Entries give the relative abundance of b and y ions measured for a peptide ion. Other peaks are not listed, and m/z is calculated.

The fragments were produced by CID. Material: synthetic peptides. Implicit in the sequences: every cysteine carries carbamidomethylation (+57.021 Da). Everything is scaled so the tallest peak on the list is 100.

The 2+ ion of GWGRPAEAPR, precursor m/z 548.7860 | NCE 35
175.119 15 y(1)
244.108 25 b(2)
272.148 8 y(5)++
272.172 8 y(2)
301.130 6 b(3)
313.164 3 b(6)++
320.674 9 y(6)++
343.209 87 y(3)
398.725 5 y(7)++
413.204 9 b(8)++
427.236 3 y(8)++
457.231 43 b(4)
472.251 8 y(4)
520.275 20 y(9)++
543.289 7 y(5)
554.283 2 b(5)
625.320 7 b(6)
640.341 98 y(6)
754.363 100 b(7)
796.442 3 y(7)
825.400 37 b(8)
853.464 19 y(8)
922.453 12 b(9)

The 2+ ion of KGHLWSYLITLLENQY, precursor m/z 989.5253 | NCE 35
310.140 2 y(2)
323.183 1 b(3)
424.183 5 y(3)
436.267 3 b(4)
493.266 1 b(8)++
549.808 1 b(9)++
553.225 4 y(4)
600.332 3 b(10)++
622.346 4 b(5)
656.874 4 b(11)++
666.309 9 y(5)
709.378 4 b(6)
713.416 8 b(12)++
777.938 11 b(13)++
779.393 9 y(6)
834.959 11 b(14)++
872.441 16 b(7)
880.441 30 y(7)
896.967 3 y(14)++
898.988 100 b(15)++
925.478 7 y(15)++
985.525 1 b(8)
993.525 1 y(8)
1098.609 43 b(9)
1106.609 6 y(9)
1199.657 15 b(10)
1269.672 2 y(10)
1312.741 32 b(11)
1356.705 3 y(11)
1425.825 27 b(12)
1542.784 2 y(12)
1554.868 18 b(13)
1655.868 1 y(13)
1668.911 6 b(14)
1792.927 1 y(14)
1796.969 1 b(15)
1849.948 1 y(15)

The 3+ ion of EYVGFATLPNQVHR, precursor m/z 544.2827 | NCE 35
175.119 1 y(1)
206.127 1 y(3)++
270.156 1 y(4)++
293.113 1 b(2)
312.178 1 y(2)
327.178 1 y(5)++
375.704 8 y(6)++
392.182 1 b(3)
411.246 1 y(3)
432.246 10 y(7)++
449.203 1 b(4)
482.770 21 y(8)++
518.288 75 y(9)++
539.305 1 y(4)
591.823 18 y(10)++
596.271 1 b(5)
620.333 100 y(11)++
653.348 1 y(5)
667.309 1 b(6)
669.867 18 y(12)++
750.401 3 y(6)
751.399 2 y(13)++
768.356 1 b(7)
863.485 1 y(7)
881.440 1 b(8)
964.532 1 y(8)
1035.569 1 y(9)
1220.595 1 b(11)

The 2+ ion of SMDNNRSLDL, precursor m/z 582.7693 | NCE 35
219.080 5 b(2)
247.129 22 y(2)
302.177 1 y(5)++
334.107 4 b(3)
359.198 1 y(6)++
360.213 2 y(3)
403.167 1 b(7)++
447.245 6 y(4)
448.150 2 b(4)
459.709 7 b(8)++
473.733 4 y(8)++
517.222 100 b(9)++
539.253 7 y(9)++
562.193 5 b(5)
603.346 5 y(5)
717.389 4 y(6)
718.294 13 b(6)
805.326 7 b(7)
831.432 6 y(7)
918.410 42 b(8)
946.459 23 y(8)
1033.437 5 b(9)